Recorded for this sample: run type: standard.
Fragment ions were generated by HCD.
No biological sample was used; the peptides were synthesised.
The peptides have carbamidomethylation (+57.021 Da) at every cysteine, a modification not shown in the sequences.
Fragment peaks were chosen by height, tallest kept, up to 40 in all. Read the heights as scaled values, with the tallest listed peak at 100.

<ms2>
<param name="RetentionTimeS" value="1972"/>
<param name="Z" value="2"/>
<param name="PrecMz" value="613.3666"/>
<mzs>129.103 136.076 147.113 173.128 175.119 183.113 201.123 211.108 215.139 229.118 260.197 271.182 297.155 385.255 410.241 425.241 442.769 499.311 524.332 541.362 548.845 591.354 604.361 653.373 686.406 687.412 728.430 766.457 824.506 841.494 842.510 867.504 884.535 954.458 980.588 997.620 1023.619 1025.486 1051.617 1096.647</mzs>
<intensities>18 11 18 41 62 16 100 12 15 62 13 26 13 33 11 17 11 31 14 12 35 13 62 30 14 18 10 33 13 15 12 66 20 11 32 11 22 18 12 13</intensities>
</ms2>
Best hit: EVITLERPLR [99%]
Precursor error: -0.3 ppm; Matched intensity: 70%; Neutral mass: 1224.719 Da
Peaks accounted for: 175.12 y1, 201.12 a2, 211.11 b2-H2O, 215.14 int(IT), 229.12 b2, 385.26 y3, 425.24 b4-H2O, 442.77 y7^2, 499.31 y8^2, 524.33 y4-NH3, 541.36 y4, 548.85 y9^2, 604.36 precursor-H2O^2, 653.37 y5-NH3, 766.46 y6-NH3, 867.50 y7-NH3, 884.54 y7, 980.59 y8-NH3, 997.62 y8, 1023.62 a9, 1051.62 b9